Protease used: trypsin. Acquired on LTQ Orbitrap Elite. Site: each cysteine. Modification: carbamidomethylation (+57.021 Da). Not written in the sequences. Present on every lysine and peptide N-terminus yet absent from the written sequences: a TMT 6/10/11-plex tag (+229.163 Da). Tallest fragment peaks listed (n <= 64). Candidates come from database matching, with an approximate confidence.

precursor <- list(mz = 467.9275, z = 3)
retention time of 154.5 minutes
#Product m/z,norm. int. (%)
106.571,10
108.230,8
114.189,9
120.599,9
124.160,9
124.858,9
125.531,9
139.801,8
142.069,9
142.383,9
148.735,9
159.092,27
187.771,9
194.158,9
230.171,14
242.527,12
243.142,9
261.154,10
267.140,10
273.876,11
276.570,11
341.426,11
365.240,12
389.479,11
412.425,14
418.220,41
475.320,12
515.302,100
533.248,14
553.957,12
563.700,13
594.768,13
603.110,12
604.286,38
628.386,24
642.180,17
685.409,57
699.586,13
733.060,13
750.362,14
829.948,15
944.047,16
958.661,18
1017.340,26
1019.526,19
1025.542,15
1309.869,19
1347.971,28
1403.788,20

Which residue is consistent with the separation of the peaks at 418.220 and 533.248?
The spacing comes out at 115.028. That corresponds to aspartate (D), residue mass 115.027.

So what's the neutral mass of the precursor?
1400.761 Da, which is the difference m/z − 1.00728 multiplied by 3.

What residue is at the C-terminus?
R = arginine.

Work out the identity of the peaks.
159.092  Imm-W
230.171  cleaved tag
418.220  y3
515.302  b3
533.248  y4
604.286  y5
628.386  b4
685.409  b5

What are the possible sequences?
VADIGLADWGR (99%)

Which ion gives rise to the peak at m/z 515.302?
Assignment for m/z 515.302: b3, i.e. the first 3 residues (VAD), charge 1+.

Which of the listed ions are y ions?
y3, y4 and y5.

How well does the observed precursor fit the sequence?
By calculation the m/z is 467.9278, which means an error of -0.6 ppm.